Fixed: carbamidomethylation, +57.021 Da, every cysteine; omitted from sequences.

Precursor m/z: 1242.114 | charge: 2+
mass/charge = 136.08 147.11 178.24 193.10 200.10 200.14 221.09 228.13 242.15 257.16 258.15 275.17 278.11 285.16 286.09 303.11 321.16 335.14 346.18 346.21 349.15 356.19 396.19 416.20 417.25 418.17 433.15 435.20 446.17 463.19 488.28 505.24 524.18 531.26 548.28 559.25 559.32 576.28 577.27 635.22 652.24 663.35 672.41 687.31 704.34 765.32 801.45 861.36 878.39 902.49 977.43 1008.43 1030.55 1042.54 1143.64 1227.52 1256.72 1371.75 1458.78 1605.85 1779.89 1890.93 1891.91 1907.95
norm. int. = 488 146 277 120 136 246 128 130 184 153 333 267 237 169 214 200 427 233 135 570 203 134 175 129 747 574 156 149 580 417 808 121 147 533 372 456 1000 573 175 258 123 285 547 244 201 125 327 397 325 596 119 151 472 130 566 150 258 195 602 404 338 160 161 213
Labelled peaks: no ion series assigned
Proposed sequence: unknown
Observed mass: 2482.213 Da

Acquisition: Sample from Prevotella intermedia ATCC 25611 = DSM 20706. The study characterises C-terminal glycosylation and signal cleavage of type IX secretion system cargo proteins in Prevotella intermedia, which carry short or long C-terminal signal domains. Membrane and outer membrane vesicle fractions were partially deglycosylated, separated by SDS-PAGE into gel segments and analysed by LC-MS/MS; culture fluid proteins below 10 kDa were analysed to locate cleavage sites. Experimental condition: strain: ATCC 25611; medium: brain-heart infusion and tryptic soy broth with hemin, vitamin K and cysteine; time: 24 h growth. Digest: trypsin. Data were collected on Orbitrap Fusion Lumos.